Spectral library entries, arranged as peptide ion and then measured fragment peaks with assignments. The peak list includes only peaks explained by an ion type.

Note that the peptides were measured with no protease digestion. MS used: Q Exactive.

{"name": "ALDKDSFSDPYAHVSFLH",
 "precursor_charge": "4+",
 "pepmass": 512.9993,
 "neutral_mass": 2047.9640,
 "mzs": [156.077, 157.134, 185.129, 251.151, 269.160, 359.156, 370.198, 372.167, 469.222, 525.268, 535.774, 543.277, 584.321, 602.331, 630.309, 739.391, 792.411, 810.426, 973.491, 1070.537],
 "intensities": [100, 52, 6, 5, 14, 13, 8, 6, 8, 5, 40, 5, 6, 20, 25, 19, 7, 15, 7, 7],
 "ion": ["y1", "a2", "b2", "y2-H2O", "y2", "int. DKD", "y6^2+", "int. YAH", "int. PYAH", "b5-H2O", "y9^2+", "b5", "y5-H2O", "y5", "b6", "y6", "y7-H2O", "y7", "y8", "y9"]}
Confidence in the match: very strong